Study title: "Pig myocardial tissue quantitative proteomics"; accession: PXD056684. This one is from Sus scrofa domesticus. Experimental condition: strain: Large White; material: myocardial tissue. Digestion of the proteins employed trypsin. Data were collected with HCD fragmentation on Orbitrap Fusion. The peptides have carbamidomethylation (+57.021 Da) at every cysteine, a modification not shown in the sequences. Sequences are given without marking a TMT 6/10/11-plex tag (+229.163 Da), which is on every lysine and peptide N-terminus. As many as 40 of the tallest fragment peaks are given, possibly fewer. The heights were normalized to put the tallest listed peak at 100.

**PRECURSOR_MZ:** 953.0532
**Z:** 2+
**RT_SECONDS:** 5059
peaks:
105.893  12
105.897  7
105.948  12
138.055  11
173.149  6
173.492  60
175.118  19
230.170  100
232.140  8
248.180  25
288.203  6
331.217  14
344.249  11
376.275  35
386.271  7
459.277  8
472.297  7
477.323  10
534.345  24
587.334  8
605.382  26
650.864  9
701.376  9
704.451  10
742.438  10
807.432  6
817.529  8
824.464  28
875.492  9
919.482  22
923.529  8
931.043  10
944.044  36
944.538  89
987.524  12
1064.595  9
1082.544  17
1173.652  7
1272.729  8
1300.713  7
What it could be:
- RLGGEVSCLVAGTK (99%)
Modifications: only the fixed ones
Chemical formula: C76[13C]8H147N21[15N]2O24S
Precursor error: -0.0 ppm
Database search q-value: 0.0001
Neutral mass: 1904.092 Da
Peak labels:
y1 376.275
y2 477.323
y3 534.345
y4 605.382
y5 704.451
y6 817.529
y8 1064.595
b1 386.271
b5 742.438
b10 1300.713
b10++ 650.864
a10 1272.729
prec-H2O++ 944.044
prec-NH3++ 944.538
whole tag 230.170